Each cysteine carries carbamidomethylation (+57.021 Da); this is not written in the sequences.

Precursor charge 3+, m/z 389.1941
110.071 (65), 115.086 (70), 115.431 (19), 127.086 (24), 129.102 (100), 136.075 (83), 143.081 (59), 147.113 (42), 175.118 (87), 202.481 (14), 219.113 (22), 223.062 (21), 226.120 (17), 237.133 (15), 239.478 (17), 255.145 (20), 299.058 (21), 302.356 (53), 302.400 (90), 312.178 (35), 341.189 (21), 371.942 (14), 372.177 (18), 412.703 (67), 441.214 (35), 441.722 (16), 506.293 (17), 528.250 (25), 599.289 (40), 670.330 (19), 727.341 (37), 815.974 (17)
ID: AAAAGPGAASEHR
Confidence in the match: 0.99
Modifications: none; Elemental formula: C47H76N18O17; Share of listed intensity explained: 46%; Bond coverage: 9 of 12; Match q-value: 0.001; Neutral mass: 1164.560 Da; Order not shown by the fragments: A3-G5
Annotation: 110.071 imm H, 115.086 a2, 143.081 b2, 175.118 y1, 226.120 internal-AGP, 312.178 y2, 412.703 y8²⁺, 441.214 y3, 528.250 y4, 599.289 y5, 670.330 y6, 727.341 y7

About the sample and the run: Species listed for the study: Mus musculus and Rattus norvegicus. The protease used was trypsin. Frag. method: HCD.